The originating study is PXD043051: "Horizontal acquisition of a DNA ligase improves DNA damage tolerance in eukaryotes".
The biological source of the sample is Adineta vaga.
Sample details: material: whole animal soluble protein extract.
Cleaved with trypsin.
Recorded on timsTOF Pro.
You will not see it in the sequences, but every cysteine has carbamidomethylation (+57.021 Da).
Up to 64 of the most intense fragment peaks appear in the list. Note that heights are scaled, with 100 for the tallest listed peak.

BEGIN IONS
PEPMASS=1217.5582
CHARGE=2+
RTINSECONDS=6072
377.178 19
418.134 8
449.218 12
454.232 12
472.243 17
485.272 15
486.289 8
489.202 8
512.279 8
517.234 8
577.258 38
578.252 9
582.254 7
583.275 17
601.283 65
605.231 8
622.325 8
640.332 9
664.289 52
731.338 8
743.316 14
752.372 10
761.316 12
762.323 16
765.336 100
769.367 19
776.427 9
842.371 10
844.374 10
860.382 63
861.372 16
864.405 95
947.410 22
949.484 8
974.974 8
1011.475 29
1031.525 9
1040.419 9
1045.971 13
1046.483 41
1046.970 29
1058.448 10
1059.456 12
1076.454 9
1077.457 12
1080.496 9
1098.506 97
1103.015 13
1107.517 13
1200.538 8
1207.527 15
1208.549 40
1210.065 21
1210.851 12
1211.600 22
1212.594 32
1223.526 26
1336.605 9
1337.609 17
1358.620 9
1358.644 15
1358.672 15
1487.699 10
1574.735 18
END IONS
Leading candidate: ETIQECVSEFISFVTSEASDR (99%)
Mods: only the fixed ones
Precursor error: +0.5 ppm
Matched intensity: 66%
Bonds covered: 15 of 20
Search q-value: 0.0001
Measured neutral mass: 2433.102 Da
Labelled peaks:
- y3+, 377.178
- y5+, 577.258
- y6+, 664.289
- y7+, 765.336
- y8+, 864.405
- y9+, 1011.475
- y10+, 1098.506
- y11+, 1211.600
- y13+, 1487.699
- y14+, 1574.735
- y18++, 1045.971
- b4+, 472.243
- b5+, 601.283
- b6+, 761.316
- b7+, 860.382
- b8+, 947.410
- b9+, 1076.454
- b10+, 1223.526
- b11+, 1336.605
- y10-H2O+, 1080.496
- b4-H2O+, 454.232
- b5-H2O+, 583.275
- b7-H2O+, 842.371
- b9-H2O+, 1058.448
- parent-H2O++, 1208.549
- b9-H2O+ iso1, 1059.456
- b9+ iso1, 1077.457
- y11+ iso1, 1212.594